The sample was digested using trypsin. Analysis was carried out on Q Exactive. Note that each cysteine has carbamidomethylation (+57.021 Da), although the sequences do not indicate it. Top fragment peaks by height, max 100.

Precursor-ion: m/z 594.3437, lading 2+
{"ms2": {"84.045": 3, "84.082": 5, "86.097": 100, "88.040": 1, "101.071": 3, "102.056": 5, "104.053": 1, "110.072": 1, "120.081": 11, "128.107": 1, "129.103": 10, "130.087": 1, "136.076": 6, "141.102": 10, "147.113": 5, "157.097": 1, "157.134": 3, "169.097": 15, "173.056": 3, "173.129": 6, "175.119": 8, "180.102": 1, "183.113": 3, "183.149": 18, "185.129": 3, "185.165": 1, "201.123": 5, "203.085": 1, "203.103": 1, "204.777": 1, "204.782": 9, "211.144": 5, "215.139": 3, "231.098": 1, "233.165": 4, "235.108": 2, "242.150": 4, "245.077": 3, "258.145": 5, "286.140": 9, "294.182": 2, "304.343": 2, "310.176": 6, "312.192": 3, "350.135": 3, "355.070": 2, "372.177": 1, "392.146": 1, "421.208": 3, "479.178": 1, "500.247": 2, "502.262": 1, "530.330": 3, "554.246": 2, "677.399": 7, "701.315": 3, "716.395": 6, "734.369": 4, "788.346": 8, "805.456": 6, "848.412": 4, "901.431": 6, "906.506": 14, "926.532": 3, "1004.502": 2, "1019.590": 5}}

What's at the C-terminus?
R, that is, arginine.

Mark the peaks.
175.119 y(1) +R | 530.330 y(4) +LIE | 677.399 y(5) +F | 805.456 y(6) +Q | 906.506 y(7) +T | 1019.590 y(8) +I | 169.097 b(2) +AP | 141.102 a(2) | 183.149 internal PI-CO | 211.144 internal PI | 215.139 internal IT | 294.182 internal PIT-H2O | 312.192 internal PIT | 84.045 imm. E-H2O | 86.097 imm. L/I | 101.071 imm. Q | 102.056 imm. E | 120.081 imm. F

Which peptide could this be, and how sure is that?
APITQFLIER
Reliability: 0.99
Likely co-fragmented peptide: DGLLSFDEYK [z=2] - 147.113 y(1) | 173.056 b(2) | 286.140 b(3) | 310.176 y(2) | 554.246 y(4) | 701.315 y(5) | 788.346 y(6) | 901.431 y(7)